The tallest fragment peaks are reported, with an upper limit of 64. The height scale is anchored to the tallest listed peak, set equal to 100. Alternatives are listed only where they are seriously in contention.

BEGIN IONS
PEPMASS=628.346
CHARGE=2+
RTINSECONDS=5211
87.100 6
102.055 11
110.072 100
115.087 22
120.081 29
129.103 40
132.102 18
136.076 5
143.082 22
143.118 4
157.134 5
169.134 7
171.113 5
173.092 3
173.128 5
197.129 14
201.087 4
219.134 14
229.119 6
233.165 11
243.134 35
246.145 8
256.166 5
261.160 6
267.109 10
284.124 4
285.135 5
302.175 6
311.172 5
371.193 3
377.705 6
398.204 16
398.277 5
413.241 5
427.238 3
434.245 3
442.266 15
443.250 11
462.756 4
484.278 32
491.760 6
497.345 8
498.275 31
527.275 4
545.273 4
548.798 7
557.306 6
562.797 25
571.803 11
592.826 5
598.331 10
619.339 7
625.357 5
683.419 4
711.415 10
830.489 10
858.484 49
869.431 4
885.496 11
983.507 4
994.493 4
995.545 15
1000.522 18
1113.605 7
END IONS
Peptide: AAIDARIFHEL
Posterior probability: 99%
Modified residues: none | Bond coverage: 9 of 10 | Taxon: Homo sapiens | Precursor neutral mass: 1254.677 Da
Peaks accounted for: 102.055: immonium E, 110.072: immonium H, 115.087: a2, 120.081: immonium F, 132.102: y1, 143.082: b2, 229.119: int ID, 233.165: int IF-CO, 243.134: y2-H2O, 256.166: b3, 261.160: int IF, 267.109: int HE, 285.135: int FH, 371.193: b4, 398.204: y3, 434.245: y7-H2O^2, 443.250: y7^2, 491.760: y8-H2O^2, 498.275: b9^2, 545.273: y4, 548.798: y9-NH3^2, 557.306: y9^2, 562.797: b10^2, 592.826: y10^2, 598.331: b6, 619.339: precursor-H2O^2, 683.419: a7, 711.415: b7, 830.489: a8, 858.484: b8, 885.496: y7, 995.545: b9, 1000.522: y8, 1113.605: y9

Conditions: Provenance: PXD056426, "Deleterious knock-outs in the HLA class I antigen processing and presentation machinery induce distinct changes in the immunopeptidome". The sample material stems from Homo sapiens. Experimental condition: strain: HAP1; material: cultured cells; extract: HLA class I immunopeptides (W6/32 immunoprecipitation). The peptides were analyzed without enzymatic digestion. Fragment spectra were generated by HCD and measured on Q Exactive HF.